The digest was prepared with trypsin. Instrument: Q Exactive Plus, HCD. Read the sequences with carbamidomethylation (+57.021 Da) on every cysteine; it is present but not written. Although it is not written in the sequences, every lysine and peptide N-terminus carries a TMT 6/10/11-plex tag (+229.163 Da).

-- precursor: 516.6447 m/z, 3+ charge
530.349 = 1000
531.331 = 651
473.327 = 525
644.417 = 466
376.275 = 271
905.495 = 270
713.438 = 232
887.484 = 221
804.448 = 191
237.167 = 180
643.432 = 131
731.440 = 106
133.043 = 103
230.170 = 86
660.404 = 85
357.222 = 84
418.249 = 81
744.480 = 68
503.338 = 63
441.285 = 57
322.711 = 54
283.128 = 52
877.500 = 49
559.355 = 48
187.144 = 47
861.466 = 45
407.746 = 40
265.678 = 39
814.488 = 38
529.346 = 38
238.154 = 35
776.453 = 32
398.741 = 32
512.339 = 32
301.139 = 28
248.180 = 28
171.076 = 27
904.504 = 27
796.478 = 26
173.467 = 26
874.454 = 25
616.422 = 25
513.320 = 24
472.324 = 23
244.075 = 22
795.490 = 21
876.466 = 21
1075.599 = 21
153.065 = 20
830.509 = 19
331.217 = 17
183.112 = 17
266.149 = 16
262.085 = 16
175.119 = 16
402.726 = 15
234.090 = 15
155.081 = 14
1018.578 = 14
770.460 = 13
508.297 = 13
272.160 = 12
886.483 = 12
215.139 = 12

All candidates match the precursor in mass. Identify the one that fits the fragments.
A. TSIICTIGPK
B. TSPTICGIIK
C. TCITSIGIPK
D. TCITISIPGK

Candidate A. The b and y ion matches total 16 for A, 3 for B, 8 for C and 8 for D.

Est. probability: 99%
Peaks accounted for:
530.349	y3
531.331	b3
473.327	y2
644.417	b4
376.275	y1
905.495	b6
887.484	b6-H2O
804.448	b5
237.167	y2^2
643.432	y4
133.043	imm C(cam)
230.170	intact tag
418.249	b2
744.480	y5
503.338	a3
877.500	a6
187.144	int TI-CO
265.678	y3^2
776.453	a5
512.339	y3-H2O
904.504	y6
616.422	a4
513.320	b3-H2O
244.075	int CT-H2O
1075.599	b8
331.217	b1
262.085	int CT
234.090	int CT-CO
155.081	int GP
1018.578	b7
272.160	int TIG
215.139	int TI